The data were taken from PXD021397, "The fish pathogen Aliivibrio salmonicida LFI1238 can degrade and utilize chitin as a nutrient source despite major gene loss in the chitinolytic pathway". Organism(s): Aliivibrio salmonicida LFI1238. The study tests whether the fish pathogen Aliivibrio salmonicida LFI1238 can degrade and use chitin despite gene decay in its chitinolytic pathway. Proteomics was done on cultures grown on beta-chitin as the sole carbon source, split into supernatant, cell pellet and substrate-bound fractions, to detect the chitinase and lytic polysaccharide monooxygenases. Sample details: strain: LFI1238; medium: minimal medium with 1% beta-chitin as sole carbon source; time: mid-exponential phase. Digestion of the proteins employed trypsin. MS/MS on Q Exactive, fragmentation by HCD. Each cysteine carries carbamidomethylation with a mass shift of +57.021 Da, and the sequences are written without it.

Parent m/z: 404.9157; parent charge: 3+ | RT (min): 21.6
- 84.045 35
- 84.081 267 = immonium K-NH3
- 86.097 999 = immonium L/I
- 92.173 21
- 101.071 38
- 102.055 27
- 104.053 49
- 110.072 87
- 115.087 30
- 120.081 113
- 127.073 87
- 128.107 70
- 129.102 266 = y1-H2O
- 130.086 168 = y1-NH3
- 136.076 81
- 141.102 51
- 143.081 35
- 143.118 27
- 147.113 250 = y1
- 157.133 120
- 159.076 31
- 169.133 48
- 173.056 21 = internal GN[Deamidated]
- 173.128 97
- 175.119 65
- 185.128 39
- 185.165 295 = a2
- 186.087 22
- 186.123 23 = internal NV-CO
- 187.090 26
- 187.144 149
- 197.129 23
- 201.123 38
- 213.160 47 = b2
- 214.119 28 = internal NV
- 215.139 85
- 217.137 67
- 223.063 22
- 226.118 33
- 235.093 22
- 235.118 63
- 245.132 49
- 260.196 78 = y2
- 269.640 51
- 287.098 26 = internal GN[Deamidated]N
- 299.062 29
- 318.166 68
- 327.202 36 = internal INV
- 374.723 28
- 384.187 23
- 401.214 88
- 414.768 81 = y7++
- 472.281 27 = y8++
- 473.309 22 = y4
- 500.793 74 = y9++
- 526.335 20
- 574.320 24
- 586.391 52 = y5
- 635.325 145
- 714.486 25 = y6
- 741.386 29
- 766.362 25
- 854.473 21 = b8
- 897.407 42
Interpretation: VLGN[Deamidated]NKINVIK (0.90) or VLGNN[Deamidated]KINVIK (0.05)
Modified residues: deamidation on N4
Chemical formula: C54H97N15O16
Precursor error: +1.2 ppm
From protein: Glutathione reductase (gor, B6EP79)
Location: 102-112
Protein's organism: Aliivibrio salmonicida
Neutral mass: 1211.725 Da